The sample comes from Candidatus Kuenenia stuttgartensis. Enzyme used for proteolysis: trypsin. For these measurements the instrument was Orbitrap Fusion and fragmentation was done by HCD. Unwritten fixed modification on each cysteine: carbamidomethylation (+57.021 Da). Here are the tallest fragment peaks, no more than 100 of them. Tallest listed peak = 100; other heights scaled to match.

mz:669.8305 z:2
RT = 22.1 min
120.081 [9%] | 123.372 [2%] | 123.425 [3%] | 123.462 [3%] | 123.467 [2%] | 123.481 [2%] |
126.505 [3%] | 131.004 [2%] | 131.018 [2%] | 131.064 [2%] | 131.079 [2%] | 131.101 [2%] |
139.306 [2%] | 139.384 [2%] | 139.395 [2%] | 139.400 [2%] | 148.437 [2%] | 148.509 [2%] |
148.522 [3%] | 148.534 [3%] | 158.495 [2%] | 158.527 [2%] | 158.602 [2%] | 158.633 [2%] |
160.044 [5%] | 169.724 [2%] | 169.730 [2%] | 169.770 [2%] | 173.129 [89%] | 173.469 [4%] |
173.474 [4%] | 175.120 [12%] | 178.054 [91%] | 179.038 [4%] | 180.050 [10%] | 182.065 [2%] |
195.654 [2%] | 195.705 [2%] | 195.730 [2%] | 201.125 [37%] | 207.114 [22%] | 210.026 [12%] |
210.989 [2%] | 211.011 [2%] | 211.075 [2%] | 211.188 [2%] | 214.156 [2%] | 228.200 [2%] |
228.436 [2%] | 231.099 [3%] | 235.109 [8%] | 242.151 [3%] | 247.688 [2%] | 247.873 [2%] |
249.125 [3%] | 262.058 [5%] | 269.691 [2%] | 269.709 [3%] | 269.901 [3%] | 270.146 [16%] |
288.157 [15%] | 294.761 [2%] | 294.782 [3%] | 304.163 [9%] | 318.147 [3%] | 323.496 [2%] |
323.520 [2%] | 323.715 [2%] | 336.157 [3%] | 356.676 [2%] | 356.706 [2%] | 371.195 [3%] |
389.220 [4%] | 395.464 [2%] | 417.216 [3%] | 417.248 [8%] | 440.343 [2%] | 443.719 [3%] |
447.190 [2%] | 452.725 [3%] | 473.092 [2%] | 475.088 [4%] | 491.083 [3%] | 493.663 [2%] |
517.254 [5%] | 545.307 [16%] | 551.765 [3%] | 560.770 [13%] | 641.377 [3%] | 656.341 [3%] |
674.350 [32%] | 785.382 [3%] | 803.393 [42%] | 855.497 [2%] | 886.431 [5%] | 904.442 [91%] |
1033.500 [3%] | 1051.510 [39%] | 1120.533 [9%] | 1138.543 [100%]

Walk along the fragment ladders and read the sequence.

At charge 2+, a precursor m/z of 669.8305 gives a neutral mass of 1337.646 Da.

Reading from the C-terminal end, the y series starts at water plus a proton (19.018):
y1 175.120: +156.102 = R
y2 304.163: +129.043 = E
y3 417.248: +113.085 = L/I
y4 545.307: +128.059 = Q
y5 674.350: +129.043 = E
y6 803.393: +129.043 = E
y7 904.442: +101.049 = T
y8 1051.510: +147.068 = F
y9 1138.543: +87.033 = S
Gap between the last y ion and the whole peptide (MH+): 200.11 = a gap, perhaps L/I + S, or T + V

The b ions, taken from the N-terminus, build up from a proton (1.007):
b2 201.125: +200.118 = a gap, perhaps L/I + S, or T + V
b3 288.157: +87.032 = S

Result: <gap 200.118>SFTEEQLER, incomplete where a mass is shown. I and L are not distinguished.

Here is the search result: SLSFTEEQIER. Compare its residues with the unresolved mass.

SL accounts for the 200.118 gap (calc. 200.116).
The peptide's calculated mass is 1337.646 Da.

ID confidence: near certain
Fragment ions:
120.08 → immonium F
173.13 → a2
175.12 → y1
201.13 → b2
207.11 → internal SF-CO
214.16 → internal QI-CO
231.10 → internal TE
235.11 → internal SF
242.15 → internal QI
249.13 → internal FT
270.15 → b3-H2O
288.16 → b3
304.16 → y2
318.15 → internal SFT-H2O
336.16 → internal SFT
371.20 → internal EQI
417.22 → b4-H2O
417.25 → y3
443.72 → y7-H2O++
452.73 → y7++
517.25 → y8-H2O++
545.31 → y4
560.77 → y9-H2O++
656.34 → y5-H2O
674.35 → y5
785.38 → y6-H2O
803.39 → y6
886.43 → y7-H2O
904.44 → y7
1033.50 → y8-H2O
1051.51 → y8
1120.53 → y9-H2O
1138.54 → y9